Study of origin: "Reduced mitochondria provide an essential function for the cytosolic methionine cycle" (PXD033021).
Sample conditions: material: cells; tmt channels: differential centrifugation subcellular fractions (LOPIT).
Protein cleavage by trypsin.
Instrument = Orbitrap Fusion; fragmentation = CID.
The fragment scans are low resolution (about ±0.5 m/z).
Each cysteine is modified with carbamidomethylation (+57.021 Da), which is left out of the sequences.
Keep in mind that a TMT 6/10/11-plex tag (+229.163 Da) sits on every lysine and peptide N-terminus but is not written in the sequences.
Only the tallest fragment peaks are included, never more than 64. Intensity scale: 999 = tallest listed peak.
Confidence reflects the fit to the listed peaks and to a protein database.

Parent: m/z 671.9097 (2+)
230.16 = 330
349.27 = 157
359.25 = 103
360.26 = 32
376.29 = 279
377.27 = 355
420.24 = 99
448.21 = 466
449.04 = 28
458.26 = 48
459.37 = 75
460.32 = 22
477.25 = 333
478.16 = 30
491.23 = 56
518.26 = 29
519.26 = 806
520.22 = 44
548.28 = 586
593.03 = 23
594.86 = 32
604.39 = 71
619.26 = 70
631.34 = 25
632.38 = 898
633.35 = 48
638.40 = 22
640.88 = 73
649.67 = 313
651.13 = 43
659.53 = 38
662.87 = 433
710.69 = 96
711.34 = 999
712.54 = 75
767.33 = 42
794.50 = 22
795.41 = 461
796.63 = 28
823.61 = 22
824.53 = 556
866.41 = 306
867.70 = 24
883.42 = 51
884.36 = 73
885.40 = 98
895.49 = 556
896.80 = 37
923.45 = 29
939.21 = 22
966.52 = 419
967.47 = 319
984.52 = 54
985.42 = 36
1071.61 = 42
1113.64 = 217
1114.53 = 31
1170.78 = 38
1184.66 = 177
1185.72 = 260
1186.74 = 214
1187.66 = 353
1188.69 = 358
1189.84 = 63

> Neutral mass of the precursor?
1341.805 Da, the result of (m/z minus 1.00728) times 2.

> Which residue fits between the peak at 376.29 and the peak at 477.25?
The observed gap, 100.96, agrees with the residue mass of threonine (T), 101.05.

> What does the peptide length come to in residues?
8 residues.

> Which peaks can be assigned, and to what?
376.29 is y1+, 477.25 is y2+, 548.28 is y3+, 711.34 is y4+, 824.53 is y5+, 895.49 is y6+, 966.52 is y7+, 377.27 is b1+, 448.21 is b2+, 519.26 is b3+, 632.38 is b4+, 795.41 is b5+, 866.41 is b6+, 359.25 is y1-NH3+, 349.27 is a1+, 420.24 is a2+, 491.23 is a3+, 604.39 is a4+, 662.87 is prec-H2O++, 360.26 is y1-NH3+ iso1, 449.04 is b2+ iso1, 478.16 is y2+ iso1, 520.22 is b3+ iso1, 633.35 is b4+ iso1

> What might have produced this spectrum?
1) FAAIYATK	99%

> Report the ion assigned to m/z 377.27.
m/z 377.27, ion b1+, the first residue (F), charge 1+.

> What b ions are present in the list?
b1, b2, b3, b4, b5 and b6.